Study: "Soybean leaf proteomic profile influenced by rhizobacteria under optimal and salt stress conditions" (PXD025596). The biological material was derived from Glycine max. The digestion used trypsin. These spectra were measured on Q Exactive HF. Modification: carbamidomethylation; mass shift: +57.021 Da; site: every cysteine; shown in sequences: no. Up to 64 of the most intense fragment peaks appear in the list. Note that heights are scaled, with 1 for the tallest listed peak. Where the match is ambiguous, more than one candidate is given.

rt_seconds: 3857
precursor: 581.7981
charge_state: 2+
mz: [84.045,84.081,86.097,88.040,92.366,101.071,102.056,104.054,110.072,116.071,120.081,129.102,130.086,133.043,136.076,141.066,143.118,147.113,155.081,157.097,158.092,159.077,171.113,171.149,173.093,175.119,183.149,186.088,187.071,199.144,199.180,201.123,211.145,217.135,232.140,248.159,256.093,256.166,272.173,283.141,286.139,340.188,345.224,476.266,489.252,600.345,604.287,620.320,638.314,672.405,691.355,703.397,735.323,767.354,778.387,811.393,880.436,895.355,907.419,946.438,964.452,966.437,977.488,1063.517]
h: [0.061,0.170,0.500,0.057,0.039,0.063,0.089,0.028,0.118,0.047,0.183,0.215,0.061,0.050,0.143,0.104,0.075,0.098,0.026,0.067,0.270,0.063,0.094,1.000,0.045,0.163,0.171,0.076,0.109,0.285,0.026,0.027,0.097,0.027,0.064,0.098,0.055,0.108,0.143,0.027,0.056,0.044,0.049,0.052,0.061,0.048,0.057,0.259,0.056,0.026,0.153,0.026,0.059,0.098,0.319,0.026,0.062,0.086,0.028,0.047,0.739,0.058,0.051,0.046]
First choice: VVGESAGSMLGR (very strong)
PTMs: none
Elemental formula: C47H83N15O17S
Share of listed intensity explained: 66%
Bonds covered: 10 of 11
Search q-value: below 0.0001
Protein match: Clp R domain-containing protein (LOC100816840, A0A0R0GIY4)
Location: 156-167
Annotation: 171.149 (a2+), 964.452 (y10+), 86.097 (imm. L/I), 778.387 (y8+), 199.144 (b2+), 158.092 (y1-NH3+), 620.320 (y6+), 129.102 (VG-CO internal), 175.119 (y1+), 691.355 (y7+), 187.071 (GE internal), 256.166 (b3+), 141.066 (SA-H2O internal), 171.113 (LG internal), 102.056 (imm. E), 143.118 (LG-CO internal), 157.097 (VG internal), 232.140 (y2+), 159.077 (SA internal), 84.045 (imm. E-H2O), 286.139 (VGE internal), 476.266 (y4+), 345.224 (y3+), 946.438 (y10-H2O+), 1063.517 (y11+), 104.054 (imm. M)